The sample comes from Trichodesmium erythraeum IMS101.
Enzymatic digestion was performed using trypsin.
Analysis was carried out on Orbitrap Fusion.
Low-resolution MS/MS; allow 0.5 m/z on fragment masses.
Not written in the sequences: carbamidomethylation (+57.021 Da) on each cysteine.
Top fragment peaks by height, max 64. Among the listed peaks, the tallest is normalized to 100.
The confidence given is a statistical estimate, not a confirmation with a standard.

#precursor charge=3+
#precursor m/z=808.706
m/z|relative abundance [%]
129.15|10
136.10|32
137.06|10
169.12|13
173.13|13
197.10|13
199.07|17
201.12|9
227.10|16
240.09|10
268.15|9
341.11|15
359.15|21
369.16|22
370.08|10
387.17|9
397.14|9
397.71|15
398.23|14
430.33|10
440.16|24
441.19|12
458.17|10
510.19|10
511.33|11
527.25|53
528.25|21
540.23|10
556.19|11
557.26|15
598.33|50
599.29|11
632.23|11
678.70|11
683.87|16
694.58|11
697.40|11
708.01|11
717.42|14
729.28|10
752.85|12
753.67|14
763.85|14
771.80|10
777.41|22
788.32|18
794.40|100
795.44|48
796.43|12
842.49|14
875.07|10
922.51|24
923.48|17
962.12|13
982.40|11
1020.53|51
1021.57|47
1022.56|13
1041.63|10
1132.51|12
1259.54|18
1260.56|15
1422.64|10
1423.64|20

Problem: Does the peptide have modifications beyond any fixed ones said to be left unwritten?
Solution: No reportable modification.

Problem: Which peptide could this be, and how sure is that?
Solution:
#1 EQEAVYDNYYEPEPVAPPSAR - 99%

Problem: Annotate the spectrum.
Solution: {"y4": 430.33, "y5": 527.25, "y6": 598.33, "y7": 697.40, "y8": 794.40, "y8^2": 397.71, "y9": 923.48, "y10": 1020.53, "b3": 387.17, "b4": 458.17, "b5": 557.26, "y8-17": 777.41, "y11-17": 1132.51, "b2-18": 240.09, "b3-18": 369.16, "b4-18": 440.16, "b5-17": 540.23, "a3": 359.15, "imm(Y)": 136.10, "y5+i": 528.25, "y6+i": 599.29}

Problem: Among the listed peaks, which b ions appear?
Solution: b3, b4 and b5.

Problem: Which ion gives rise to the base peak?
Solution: The identity of the m/z 794.40 peak is y8: the last 8 residues (PVAPPSAR), charge 1+.